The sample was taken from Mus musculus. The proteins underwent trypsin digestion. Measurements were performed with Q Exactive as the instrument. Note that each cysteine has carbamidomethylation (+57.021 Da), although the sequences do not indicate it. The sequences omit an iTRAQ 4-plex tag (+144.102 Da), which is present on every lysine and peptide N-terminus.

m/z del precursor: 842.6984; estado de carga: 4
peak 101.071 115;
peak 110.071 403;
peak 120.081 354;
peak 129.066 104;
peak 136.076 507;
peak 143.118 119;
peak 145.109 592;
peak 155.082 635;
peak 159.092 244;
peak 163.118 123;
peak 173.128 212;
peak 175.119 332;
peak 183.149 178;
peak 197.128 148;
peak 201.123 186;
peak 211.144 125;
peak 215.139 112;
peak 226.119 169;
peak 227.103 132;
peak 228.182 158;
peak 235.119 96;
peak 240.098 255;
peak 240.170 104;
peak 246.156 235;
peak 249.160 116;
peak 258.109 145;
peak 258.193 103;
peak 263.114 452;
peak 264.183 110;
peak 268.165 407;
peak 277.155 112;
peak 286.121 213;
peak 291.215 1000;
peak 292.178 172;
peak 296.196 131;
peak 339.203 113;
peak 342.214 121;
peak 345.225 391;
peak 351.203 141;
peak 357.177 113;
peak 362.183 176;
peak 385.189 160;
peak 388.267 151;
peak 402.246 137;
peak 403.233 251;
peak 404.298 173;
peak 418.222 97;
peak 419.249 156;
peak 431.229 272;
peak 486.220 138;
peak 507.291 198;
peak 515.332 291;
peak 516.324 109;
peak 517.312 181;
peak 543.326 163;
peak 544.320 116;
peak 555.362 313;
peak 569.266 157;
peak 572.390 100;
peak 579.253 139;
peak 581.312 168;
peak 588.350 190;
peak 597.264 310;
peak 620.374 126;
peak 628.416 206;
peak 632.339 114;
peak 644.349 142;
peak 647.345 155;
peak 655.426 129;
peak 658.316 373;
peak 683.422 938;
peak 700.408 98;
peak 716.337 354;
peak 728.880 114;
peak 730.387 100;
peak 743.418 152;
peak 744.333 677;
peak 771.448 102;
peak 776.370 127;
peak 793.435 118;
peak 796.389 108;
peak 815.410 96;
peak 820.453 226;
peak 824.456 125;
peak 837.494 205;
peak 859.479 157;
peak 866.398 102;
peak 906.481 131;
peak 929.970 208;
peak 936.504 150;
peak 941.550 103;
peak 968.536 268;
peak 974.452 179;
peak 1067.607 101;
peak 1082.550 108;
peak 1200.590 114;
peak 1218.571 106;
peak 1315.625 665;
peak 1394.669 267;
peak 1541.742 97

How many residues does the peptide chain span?
Number of residues: 28.

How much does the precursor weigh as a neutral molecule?
By the relation M = (m/z − 1.00728) × 4, M is 3366.764 Da.

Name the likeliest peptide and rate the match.
SLPLQPGMVITVEPGIYIPEDDRDAPEK (98%)

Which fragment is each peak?
immonium Q at 101.071, immonium Y at 136.076, cleaved tag at 145.109, int PGI at 268.165, int PGM at 286.121, y1 at 291.215, int PLQ at 339.203, b2 at 345.225, int PGMV at 385.189, y2-H2O at 402.246, y2-NH3 at 403.233, int PGIY at 431.229, y3 at 517.312, b4 at 555.362, y4 at 588.350, a5 at 655.426, y10++ at 658.316, b5 at 683.422, y12++ at 796.389, b7 at 837.494, y6 at 859.479, y15++ at 929.970, b8 at 968.536, b9 at 1067.607, y9 at 1218.571, y10 at 1315.625